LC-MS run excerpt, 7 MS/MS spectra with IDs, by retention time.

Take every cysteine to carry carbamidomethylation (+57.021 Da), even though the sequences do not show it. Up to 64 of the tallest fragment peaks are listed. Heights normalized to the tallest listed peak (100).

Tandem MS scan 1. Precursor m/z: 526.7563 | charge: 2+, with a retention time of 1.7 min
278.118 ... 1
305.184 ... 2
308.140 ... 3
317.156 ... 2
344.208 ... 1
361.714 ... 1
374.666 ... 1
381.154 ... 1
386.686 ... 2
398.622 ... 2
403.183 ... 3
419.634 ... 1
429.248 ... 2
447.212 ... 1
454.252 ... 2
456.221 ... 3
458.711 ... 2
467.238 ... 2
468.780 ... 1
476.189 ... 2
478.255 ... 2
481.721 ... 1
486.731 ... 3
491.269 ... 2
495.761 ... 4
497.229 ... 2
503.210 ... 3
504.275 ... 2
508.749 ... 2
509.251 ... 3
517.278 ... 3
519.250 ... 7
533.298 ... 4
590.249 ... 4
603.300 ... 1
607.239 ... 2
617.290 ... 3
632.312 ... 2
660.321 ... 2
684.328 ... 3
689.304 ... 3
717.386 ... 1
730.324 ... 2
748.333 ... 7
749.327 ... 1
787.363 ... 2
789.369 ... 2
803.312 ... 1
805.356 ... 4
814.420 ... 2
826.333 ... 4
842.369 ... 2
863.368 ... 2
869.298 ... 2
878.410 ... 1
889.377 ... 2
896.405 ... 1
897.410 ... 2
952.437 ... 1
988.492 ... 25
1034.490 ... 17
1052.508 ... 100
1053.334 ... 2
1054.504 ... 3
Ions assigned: 305.184: y3, 317.156: b5++, 374.666: b6++, 403.183: b7++, 456.221: b4-CH4SO, 533.298: y5, 730.324: b6-H2O, 748.333: b6, 805.356: b7, 878.410: y8-H2O, 889.377: b8-NH3, 896.405: y8, 1052.508: prec
First choice: RTM[Oxidation]DIDGTK
Reliability: 90%
Mods: oxidation on M3; Share of listed intensity explained: 47%; From protein: Uncharacterized conserved protein (SAMN05444388_11022, A0A1M5SJA8)

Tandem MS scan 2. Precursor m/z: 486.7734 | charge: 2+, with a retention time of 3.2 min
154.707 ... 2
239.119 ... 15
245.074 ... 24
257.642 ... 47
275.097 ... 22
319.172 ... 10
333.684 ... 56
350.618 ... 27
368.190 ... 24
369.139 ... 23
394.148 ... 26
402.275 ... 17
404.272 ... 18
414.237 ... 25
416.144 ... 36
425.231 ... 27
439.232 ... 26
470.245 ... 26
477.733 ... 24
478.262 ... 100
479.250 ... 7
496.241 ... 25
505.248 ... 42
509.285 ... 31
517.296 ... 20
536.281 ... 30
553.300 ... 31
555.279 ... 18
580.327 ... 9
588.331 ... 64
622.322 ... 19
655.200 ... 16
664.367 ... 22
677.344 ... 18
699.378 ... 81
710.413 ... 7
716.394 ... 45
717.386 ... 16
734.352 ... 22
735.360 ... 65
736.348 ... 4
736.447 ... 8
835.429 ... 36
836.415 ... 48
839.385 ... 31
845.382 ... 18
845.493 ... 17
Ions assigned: 368.190: b3-NH3, 402.275: y4, 414.237: y8-NH3++, 439.232: b4-NH3, 478.262: prec-NH3++, 517.296: y5, 588.331: y6, 699.378: y7-NH3, 716.394: y7
First choice: QKQADALAK
Reliability: 90%
Mods: none; Share of listed intensity explained: 30%; From protein: Valine--tRNA ligase (valS, A0A1M5NIA2)

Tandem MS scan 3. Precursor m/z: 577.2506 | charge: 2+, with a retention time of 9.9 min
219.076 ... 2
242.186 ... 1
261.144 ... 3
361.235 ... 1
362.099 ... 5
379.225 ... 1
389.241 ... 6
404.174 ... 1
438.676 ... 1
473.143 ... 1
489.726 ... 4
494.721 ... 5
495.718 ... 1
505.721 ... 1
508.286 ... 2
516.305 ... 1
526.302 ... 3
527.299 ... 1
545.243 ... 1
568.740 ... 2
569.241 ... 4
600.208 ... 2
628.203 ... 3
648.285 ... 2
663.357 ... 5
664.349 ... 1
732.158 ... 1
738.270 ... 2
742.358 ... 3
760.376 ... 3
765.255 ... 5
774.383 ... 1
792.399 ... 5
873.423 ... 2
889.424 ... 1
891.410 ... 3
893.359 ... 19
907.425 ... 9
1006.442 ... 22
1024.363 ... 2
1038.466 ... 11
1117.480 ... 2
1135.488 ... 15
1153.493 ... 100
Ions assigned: 242.186: internal KL, 261.144: y2, 362.099: b3, 389.241: y3, 494.721: b8-H2O++, 508.286: y4-H2O, 516.305: internal HHKL, 526.302: y4, 568.740: prec-NH3++, 600.208: a5, 628.203: b5, 663.357: y5, 765.255: b6, 774.383: y6-H2O, 792.399: y6, 889.424: y7-H2O, 893.359: b7, 907.425: y7, 1006.442: b8, 1038.466: y8, 1153.493: prec
First choice: DMDEHHKLE
Reliability: 99%
Mods: none; Share of listed intensity explained: 79%; From protein: Multidrug efflux pump Tap (SAMN05444388_111112, A0A1M5TFB4)

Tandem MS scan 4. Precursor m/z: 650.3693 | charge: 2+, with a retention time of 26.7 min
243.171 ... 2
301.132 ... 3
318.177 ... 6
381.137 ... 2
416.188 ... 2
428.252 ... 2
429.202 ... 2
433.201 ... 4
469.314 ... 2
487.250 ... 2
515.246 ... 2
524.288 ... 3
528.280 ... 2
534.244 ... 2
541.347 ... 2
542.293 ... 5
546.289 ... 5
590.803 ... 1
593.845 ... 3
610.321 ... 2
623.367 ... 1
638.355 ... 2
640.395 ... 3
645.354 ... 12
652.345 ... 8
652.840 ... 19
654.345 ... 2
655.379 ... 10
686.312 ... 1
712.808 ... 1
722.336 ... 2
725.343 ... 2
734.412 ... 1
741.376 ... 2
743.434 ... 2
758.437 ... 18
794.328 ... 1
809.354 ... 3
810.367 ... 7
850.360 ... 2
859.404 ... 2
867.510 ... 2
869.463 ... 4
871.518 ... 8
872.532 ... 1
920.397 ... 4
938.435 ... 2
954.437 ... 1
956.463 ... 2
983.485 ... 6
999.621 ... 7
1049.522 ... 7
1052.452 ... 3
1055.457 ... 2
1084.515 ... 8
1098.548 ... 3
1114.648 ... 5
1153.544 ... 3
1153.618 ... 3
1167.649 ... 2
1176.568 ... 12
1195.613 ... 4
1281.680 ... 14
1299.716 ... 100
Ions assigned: 318.177: y3, 428.252: internal ADKI, 429.202: b4, 433.201: y4, 524.288: b5-H2O, 528.280: y5-H2O, 542.293: b5, 546.289: y5, 638.355: b6-NH3, 645.354: y6, 655.379: b6, 758.437: y7, 871.518: y8, 999.621: y9, 1114.648: y10, 1153.618: b11, 1299.716: prec
First choice: NADKILVLDNGK
Reliability: 99%
Mods: none; Share of listed intensity explained: 54%; From protein: ABC transporter, permease/ATP-binding protein (SAMN05444388_11538, A0A1M6TKT4)

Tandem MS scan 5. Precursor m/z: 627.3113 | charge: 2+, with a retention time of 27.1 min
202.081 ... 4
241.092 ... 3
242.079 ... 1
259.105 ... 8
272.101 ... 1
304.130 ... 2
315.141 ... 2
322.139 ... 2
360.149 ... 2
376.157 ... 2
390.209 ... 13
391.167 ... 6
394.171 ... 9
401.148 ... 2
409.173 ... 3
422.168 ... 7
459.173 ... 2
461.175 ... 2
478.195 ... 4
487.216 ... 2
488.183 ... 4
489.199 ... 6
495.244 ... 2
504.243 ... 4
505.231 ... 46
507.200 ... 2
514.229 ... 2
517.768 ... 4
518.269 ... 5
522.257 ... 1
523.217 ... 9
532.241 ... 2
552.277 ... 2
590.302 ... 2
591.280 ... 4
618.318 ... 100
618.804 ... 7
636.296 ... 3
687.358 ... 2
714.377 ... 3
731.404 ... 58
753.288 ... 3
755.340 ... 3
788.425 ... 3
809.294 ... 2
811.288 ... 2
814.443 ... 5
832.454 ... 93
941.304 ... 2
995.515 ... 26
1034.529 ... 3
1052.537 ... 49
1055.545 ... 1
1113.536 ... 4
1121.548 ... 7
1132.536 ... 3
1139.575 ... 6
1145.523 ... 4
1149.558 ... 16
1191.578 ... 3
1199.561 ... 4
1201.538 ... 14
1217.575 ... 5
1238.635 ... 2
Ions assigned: 202.081: b2, 241.092: b3-H2O, 242.079: b3-NH3, 259.105: b3, 304.130: internal GYT-H2O, 322.139: internal GYT, 390.209: y3, 394.171: a4, 409.173: internal SGYT, 422.168: b4, 505.231: y4, 517.768: y9-H2O++, 518.269: y9-NH3++, 523.217: b5, 618.318: y5, 618.804: prec-NH3++, 636.296: b6, 714.377: y6-NH3, 731.404: y6, 814.443: y7-H2O, 832.454: y7, 995.515: y8, 1034.529: y9-H2O, 1052.537: y9, 1121.548: y10-H2O, 1139.575: y10
First choice: NSGYTILDNTR
Reliability: 99%
Mods: none; Share of listed intensity explained: 79%; From protein: TonB-dependent transporter Oar-like beta-barrel domain-containing protein (Fjoh_3841, A5FD66)

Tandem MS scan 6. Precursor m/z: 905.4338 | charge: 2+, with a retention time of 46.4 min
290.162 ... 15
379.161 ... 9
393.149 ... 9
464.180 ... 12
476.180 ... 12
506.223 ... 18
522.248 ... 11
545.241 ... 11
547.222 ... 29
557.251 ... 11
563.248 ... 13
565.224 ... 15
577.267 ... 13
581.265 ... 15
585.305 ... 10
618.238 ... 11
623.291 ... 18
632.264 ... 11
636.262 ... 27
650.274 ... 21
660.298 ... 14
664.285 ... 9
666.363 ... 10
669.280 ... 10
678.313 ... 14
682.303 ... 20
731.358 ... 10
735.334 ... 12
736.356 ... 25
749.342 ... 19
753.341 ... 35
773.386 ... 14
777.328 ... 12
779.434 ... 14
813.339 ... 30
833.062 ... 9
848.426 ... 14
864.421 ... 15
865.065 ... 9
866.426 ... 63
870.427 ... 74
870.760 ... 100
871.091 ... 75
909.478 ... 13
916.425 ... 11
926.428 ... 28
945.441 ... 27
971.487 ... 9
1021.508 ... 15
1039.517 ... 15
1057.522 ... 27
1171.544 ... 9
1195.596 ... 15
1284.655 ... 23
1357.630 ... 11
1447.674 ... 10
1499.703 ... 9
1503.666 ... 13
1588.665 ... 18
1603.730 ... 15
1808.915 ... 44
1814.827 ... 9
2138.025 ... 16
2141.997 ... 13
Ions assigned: 379.161: internal GGYT, 506.223: b5-H2O, 563.248: b6-H2O, 650.274: b7-H2O, 682.303: y7, 735.334: y8-H2O, 753.341: y8, 813.339: b8-H2O, 866.426: y9, 926.428: b9-H2O, 1039.517: b10-H2O, 1057.522: b10, 1357.630: b14, 1603.730: b16-H2O
First choice: SSFTTGSYIIADGGYTAV
Reliability: 90%
Mods: none; Share of listed intensity explained: 25%

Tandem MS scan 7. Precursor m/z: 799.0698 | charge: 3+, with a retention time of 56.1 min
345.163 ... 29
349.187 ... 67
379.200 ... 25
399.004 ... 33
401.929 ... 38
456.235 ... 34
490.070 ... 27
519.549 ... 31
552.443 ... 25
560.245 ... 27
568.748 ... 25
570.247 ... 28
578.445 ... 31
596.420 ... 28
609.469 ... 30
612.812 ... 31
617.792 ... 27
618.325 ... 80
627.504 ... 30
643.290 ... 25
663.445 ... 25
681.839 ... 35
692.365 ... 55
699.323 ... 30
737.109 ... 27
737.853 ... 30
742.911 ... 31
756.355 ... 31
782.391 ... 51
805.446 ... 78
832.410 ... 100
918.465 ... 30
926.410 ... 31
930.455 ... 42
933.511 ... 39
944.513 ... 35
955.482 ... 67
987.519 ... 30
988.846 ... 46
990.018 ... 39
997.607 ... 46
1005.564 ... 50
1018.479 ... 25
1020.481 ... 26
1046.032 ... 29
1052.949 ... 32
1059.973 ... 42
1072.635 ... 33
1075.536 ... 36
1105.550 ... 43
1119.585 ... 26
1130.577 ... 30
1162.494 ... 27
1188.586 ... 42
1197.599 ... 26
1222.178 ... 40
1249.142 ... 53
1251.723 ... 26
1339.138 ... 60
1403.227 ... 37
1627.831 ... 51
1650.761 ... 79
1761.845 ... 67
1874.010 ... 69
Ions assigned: 349.187: y3, 618.325: b5, 692.365: y6, 782.391: y14++, 805.446: y7, 832.410: b7, 933.511: y8, 987.519: y9-NH3, 1018.479: b8, 1188.586: b10-H2O
First choice: YNQVIDVWTSANAQLTELAMK
Reliability: 90%
Mods: none; Share of listed intensity explained: 22%; From protein: DNA-directed RNA polymerase subunit beta' (rpoC, A5FIJ4)

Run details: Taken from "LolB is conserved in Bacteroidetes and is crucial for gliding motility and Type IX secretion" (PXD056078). This one is from Flavobacterium johnsoniae. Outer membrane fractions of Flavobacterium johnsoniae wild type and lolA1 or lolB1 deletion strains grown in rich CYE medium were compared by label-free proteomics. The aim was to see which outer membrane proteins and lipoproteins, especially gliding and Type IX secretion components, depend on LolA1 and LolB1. Proteolytic enzyme: trypsin. The instrument used was timsTOF Pro.